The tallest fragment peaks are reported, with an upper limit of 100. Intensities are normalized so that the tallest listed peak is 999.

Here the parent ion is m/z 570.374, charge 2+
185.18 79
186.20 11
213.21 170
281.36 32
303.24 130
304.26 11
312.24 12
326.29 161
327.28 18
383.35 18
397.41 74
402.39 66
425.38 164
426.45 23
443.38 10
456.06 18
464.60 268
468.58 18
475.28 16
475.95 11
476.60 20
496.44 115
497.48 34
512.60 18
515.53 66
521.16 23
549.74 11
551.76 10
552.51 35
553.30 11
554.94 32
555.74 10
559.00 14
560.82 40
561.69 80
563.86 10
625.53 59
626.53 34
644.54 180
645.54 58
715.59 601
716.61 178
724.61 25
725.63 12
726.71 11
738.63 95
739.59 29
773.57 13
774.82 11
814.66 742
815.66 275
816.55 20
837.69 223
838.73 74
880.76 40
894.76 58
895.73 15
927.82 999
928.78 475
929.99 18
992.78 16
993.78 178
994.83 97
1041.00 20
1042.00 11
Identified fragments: y3+ (303.24) | y4+ (402.39) | y5+ (515.53) | y6+ (644.54) | y7+ (715.59) | y8+ (814.66) | y9+ (927.82) | y9++ (464.60) | y10++ (521.16) | b2+ (213.21) | b3+ (326.29) | b4+ (425.38) | b5+ (496.44) | b6+ (625.53) | b7+ (738.63) | b8+ (837.69) | b9+ (894.76) | b10+ (993.78) | a2+ (185.18) | a4+ (397.41) | parent-H2O++ (561.69) | b4+ 13C (426.45) | y6+ 13C (645.54) | y7+ 13C (716.61) | b7+ 13C (739.59) | y8+ 13C (815.66) | b8+ 13C (838.73) | b9+ 13C (895.73) | y9+ 13C (928.78) | b10+ 13C (994.83)
ID: VLIVAEIVGVK, 99%
Modifications: none
Formula: C54H98N12O14
Calculated monoisotopic mass: 1138.7325 Da
Share of listed intensity explained: 90%

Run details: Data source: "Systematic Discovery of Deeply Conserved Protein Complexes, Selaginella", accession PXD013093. Origin (species): Selaginella moellendorffii. Sample details: run type: fraction series; material: green tissue; extract: native protein extract, size exclusion chromatography; fraction: SEC fraction 05. Digestion was done with trypsin. Instrument of acquisition: Orbitrap Fusion Lumos. Expect fragment mass errors of up to 0.5 m/z.